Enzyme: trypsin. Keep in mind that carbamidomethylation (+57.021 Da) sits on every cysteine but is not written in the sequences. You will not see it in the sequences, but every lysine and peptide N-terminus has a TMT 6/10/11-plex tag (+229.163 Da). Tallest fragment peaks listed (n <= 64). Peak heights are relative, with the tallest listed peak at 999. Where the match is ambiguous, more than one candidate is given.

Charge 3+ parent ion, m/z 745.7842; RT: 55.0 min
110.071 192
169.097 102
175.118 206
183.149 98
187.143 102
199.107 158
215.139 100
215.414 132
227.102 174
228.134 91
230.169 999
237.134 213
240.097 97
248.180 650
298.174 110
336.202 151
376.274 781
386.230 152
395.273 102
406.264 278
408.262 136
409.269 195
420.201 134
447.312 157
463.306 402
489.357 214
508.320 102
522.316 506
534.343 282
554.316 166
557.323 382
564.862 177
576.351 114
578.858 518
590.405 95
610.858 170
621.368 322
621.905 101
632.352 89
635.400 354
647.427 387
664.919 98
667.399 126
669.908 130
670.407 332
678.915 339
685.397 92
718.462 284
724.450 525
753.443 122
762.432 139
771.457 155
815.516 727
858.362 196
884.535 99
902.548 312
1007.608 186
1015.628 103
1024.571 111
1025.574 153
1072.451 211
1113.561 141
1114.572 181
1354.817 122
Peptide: M(ox)FKPELLSPAGTLK
Confidence in the match: 0.99
Modified residues: oxidation on M1; Share of listed intensity explained: 38%; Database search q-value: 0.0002; Neutral mass: 2234.331 Da; Order not fixed by the main ion series: M1-K3, P4-E5
Labelled peaks:
110.071 192 ?
169.097 102 ?
175.118 206 ?
183.149 98 ?
187.143 102 ?
199.107 158 ?
215.139 100 ?
215.414 132 ?
227.102 174 ?
228.134 91 ?
230.169 999 intact tag
237.134 213 ?
240.097 97 ?
248.180 650 ?
298.174 110 internal-LSP
336.202 151 ?
376.274 781 y1
386.230 152 ?
395.273 102 ?
406.264 278 ?
408.262 136 y6^2
409.269 195 ?
420.201 134 ?
447.312 157 ?
463.306 402 ?
489.357 214 y2
508.320 102 y8^2
522.316 506 ?
534.343 282 ?
554.316 166 b5^2
557.323 382 ?
564.862 177 y9^2
576.351 114 ?
578.858 518 ?
590.405 95 y3
610.858 170 b6^2
621.368 322 ?
621.905 101 ?
632.352 89 ?
635.400 354 ?
647.427 387 y4
664.919 98 ?
667.399 126 b7^2
669.908 130 ?
670.407 332 ?
678.915 339 ?
685.397 92 ?
718.462 284 y5
724.450 525 precursor-CH4SO^3
753.443 122 ?
762.432 139 ?
771.457 155 ?
815.516 727 y6
858.362 196 ?
884.535 99 y7-H2O
902.548 312 y7
1007.608 186 ?
1015.628 103 y8
1024.571 111 ?
1025.574 153 ?
1072.451 211 ?
1113.561 141 ?
1114.572 181 ?
1354.817 122 y11
Likely interfering peptide: AQQLTLTAPEM(ox)TALVGGMR (3+, m/z 745.07): 175.118 is y1; 420.201 is y4; 557.323 is b3; 632.352 is y6; 670.407 is b4; 771.457 is b5